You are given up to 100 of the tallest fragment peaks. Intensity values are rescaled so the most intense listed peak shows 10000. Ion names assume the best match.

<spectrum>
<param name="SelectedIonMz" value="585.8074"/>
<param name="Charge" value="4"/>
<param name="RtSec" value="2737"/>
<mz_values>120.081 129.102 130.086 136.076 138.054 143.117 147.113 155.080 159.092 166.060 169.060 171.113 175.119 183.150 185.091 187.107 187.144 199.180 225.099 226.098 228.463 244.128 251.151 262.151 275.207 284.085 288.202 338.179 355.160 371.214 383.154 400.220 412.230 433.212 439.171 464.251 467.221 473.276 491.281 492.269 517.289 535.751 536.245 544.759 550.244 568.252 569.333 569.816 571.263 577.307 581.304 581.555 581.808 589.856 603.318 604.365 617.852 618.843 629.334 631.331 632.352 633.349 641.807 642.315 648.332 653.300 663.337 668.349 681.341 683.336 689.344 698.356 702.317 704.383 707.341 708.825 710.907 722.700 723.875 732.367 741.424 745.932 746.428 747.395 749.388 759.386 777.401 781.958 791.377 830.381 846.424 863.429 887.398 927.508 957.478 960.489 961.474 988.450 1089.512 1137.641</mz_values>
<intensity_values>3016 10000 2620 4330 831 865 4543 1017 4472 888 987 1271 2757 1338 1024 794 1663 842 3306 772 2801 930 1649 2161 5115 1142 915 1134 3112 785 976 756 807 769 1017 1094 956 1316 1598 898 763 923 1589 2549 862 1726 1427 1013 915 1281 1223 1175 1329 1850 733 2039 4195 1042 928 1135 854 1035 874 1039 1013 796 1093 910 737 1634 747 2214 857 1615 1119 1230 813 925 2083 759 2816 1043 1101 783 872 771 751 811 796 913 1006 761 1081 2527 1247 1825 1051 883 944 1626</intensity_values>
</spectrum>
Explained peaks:
y1-H2O 129.102
y1-NH3 130.086
imm Y 136.076
y1 147.113
imm W 159.092
b2-NH3 169.060
y3-NH3++ 187.107
y2 275.207
b3-NH3 284.085
y6++ 371.214
b4-NH3 383.154
y10+++ 412.230
y7++ 464.251
int. HLTD 467.221
y4-H2O 473.276
y4 491.281
b10-H2O++ 544.759
y9++ 569.333
prec-H2O++++ 581.304
prec-NH3++++ 581.555
prec-NH3++++ isotope 581.808
y5 604.365
y10++ 617.852
int. PPIWH 631.331
b12-H2O++ 641.807
b12-NH3++ 642.315
b18+++ 689.344
b13-H2O++ 698.356
b6-NH3 702.317
y6 741.424
y13++ 747.395
b7-NH3 830.381
b8-NH3 887.398
y7 927.508
b9-NH3 988.450
b10-NH3 1089.512
y9 1137.641
Candidates:
#1 QGDVYRQGTTPPIWHLTDKK, 0.90
Mods: none
Chemical formula: C105H162N30O31
Calculated monoisotopic mass: 2339.2022 Da
Share of listed intensity explained: 49%
Bonds covered: 9 of 19
From protein: Double-stranded RNA-specific adenosine deaminase (ADAR, P55265)
Location: 340-359
Order not fixed by the main ion series: Q1-Q7, G8-T10, P12-I13, T17-D18

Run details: The material is from Homo sapiens. Conditions of this sample: strain: HEK-293T; material: nuclear extract; extract: mNeonGreen-Trap immunoprecipitation. Peptides were generated by digestion with trypsin. Acquisition: HCD on Orbitrap Exploris 480.